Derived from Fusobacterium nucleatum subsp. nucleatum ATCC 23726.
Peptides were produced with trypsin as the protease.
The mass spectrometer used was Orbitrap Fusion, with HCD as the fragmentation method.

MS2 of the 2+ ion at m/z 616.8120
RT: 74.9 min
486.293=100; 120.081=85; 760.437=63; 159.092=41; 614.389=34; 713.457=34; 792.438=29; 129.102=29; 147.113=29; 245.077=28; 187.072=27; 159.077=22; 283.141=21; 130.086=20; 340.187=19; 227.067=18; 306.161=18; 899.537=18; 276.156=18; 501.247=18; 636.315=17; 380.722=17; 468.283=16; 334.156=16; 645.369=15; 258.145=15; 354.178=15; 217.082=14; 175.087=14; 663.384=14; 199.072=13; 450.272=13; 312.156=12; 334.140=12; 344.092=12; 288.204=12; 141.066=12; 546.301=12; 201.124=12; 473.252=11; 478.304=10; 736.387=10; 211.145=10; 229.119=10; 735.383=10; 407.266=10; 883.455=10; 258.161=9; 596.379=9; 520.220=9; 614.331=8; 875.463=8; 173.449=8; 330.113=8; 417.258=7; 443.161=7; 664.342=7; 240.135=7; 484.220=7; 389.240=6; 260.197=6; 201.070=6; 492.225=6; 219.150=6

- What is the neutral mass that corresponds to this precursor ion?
  1231.609 Da, where the mass equals 2 times (m/z − 1.00728).

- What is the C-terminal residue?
  K = lysine.

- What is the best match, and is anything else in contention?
  EDIDPGQAFIK, 99%

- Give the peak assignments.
  120.081 imm(F); 760.437 y7; 129.102 y1-18; 147.113 y1; 245.077 b2; 283.141 internal PGQ; 130.086 y1-17; 227.067 b2-18; 501.247 internal PGQAF; 380.722 y7^2+; 354.178 internal PGQA; 217.082 a2; 663.384 y6; 478.304 y4; 407.266 y3; 614.331 internal PGQAFI; 875.463 y8; 260.197 y2
Likely co-fragmented peptide: GEFWVKPLEK (2+, m/z 616.84): 187.072 b2; 276.156 y2; 334.140 b3; 389.240 y3; 486.293 y4; 520.220 b4; 614.389 y5; 713.457 y6; 899.537 y7